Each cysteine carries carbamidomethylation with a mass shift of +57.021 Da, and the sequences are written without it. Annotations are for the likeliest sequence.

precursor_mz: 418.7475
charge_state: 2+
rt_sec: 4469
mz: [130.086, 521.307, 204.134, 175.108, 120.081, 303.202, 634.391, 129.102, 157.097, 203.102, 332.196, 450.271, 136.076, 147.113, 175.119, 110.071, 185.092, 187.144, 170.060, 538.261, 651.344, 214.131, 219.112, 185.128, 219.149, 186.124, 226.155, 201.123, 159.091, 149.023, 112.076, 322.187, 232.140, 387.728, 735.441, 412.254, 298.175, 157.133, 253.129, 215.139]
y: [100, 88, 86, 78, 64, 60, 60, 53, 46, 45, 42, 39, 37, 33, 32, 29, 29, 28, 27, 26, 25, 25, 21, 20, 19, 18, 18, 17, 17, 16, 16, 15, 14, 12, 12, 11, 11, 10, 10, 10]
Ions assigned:
- 147.113: y1
- 204.134: y2
- 303.202: y3
- 450.271: y4
- 521.307: y5
- 634.391: y6
- 735.441: y7
- 203.102: b2
- 129.102: y1-H2O
- 130.086: y1-NH3
- 186.124: y2-H2O
- 185.092: b2-H2O
- 298.175: b3-H2O
- 175.108: a2
- 157.097: internal VG
- 157.133: internal IA-CO
- 185.128: internal IA
- 187.144: internal TI-CO
- 215.139: internal TI
- 219.112: internal AF
- 332.196: internal IAF
- 120.081: imm(F)
First choice: TTIAFVGK
Estimated probability: 99%
Modifications: none; Intensity explained: 72%; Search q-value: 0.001; Observed mass: 835.480 Da

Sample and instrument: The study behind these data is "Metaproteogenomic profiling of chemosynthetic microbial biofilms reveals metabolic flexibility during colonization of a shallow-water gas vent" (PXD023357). Proteins extracted in Laemmli buffer with DTT, sonication, 95 °C, then urea; SDS-PAGE in-gel tryptic digest; label-free nanoLC-MS/MS on C18 with Q Exactive HF, data-dependent top-20 HCD; X!Tandem search against metagenomes. Experimental condition: organism: microbial mat metagenome (Epsilon- and Gammaproteobacteria); material: filamentous microbial biofilm; setting: shallow-water marine gas vent, about 3 m depth; extract: total protein, Laemmli buffer and urea, in-gel trypsin digest; method: label-free nanoLC-MS/MS, C18, Q Exactive HF, data-dependent acquisition. Protease: trypsin.